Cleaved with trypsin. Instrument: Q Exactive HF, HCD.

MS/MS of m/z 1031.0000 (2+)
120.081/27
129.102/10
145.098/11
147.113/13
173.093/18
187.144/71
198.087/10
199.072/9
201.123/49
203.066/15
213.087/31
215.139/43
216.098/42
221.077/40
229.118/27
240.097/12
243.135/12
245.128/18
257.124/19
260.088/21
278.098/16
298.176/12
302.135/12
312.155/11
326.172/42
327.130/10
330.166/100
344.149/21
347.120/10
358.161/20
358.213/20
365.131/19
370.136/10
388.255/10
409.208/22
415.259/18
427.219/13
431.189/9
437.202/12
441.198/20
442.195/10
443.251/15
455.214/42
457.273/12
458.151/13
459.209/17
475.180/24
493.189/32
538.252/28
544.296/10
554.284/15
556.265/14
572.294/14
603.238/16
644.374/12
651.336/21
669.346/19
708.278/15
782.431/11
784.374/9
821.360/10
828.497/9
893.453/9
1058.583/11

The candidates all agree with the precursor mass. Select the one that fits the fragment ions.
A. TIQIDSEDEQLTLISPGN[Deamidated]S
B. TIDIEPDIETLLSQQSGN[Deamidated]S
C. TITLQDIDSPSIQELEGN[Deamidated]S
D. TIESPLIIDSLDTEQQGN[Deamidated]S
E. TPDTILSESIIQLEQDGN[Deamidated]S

Candidate B. Counting the matched b and y ions gives 3 for A, 12 for B, 3 for C, 3 for D and 2 for E.

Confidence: 0.98
Peak assignments: {"b3": 330.166, "a2": 187.144, "LS internal": 201.123, "b2": 215.139, "DIEP internal": 455.214, "PDI internal": 326.172, "SQ internal": 216.098, "y2": 221.077, "y5": 493.189, "PD internal": 213.087, "ID internal": 229.118, "y5-H2O": 475.180, "y3-H2O": 260.088, "b6-H2O": 651.336, "DIE internal": 358.161, "QQ internal": 257.124, "y4": 365.131, "b6": 669.346, "DIET internal": 459.209, "y3": 278.098, "y6-H2O": 603.238, "y2-H2O": 203.066, "y7": 708.278, "b5-H2O": 554.284, "b4": 443.251, "PDIET internal": 556.265, "b5": 572.294, "IE internal": 243.135, "b3-H2O": 312.155, "SQ-H2O internal": 198.087, "a5": 544.296, "y4-H2O": 347.120, "y8": 821.360, "b7": 784.374, "SQQS internal": 431.189}